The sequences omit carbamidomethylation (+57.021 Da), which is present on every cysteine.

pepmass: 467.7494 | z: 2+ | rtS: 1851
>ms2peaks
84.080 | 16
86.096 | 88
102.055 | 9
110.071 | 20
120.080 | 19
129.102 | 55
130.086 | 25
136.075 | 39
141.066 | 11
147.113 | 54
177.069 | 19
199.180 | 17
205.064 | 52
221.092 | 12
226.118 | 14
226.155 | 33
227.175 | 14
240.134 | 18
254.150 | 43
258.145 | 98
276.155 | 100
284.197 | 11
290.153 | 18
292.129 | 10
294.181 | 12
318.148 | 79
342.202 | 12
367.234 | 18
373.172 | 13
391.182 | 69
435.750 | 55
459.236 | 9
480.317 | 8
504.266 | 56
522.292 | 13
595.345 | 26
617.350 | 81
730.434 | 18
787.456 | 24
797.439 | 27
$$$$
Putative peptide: M(+15.99)GLLIDEK
Probability: 0.99
Modified residues: oxidation on M1
Calculated monoisotopic mass: 933.4841 Da
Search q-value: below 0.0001
Peaks accounted for:
m/z 84.080: imm. K-NH3
m/z 86.096: imm. L/I
m/z 102.055: imm. E
m/z 129.102: y1-H2O
m/z 130.086: y1-NH3
m/z 141.066: b2-CH4SO
m/z 147.113: y1
m/z 177.069: a2
m/z 199.180: int LL-CO
m/z 205.064: b2
m/z 227.175: int LL
m/z 254.150: b3-CH4SO
m/z 258.145: y2-H2O
m/z 276.155: y2
m/z 284.197: int GLL
m/z 290.153: a3
m/z 318.148: b3
m/z 342.202: int LID
m/z 367.234: b4-CH4SO
m/z 373.172: y3-H2O
m/z 391.182: y3
m/z 435.750: precursor-CH4SO++
m/z 459.236: precursor-NH3++
m/z 480.317: b5-CH4SO
m/z 504.266: y4
m/z 595.345: b6-CH4SO
m/z 617.350: y5
m/z 730.434: y6
m/z 787.456: y7

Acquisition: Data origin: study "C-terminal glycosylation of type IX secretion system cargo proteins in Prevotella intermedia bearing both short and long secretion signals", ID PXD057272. The sample derives from Prevotella intermedia ATCC 25611 = DSM 20706. Experimental condition: strain: ATCC 25611; medium: brain-heart infusion and tryptic soy broth with hemin, vitamin K and cysteine; time: 24 h growth. The protein sample was treated with trypsin for digestion. MS instrument: Orbitrap Fusion Lumos.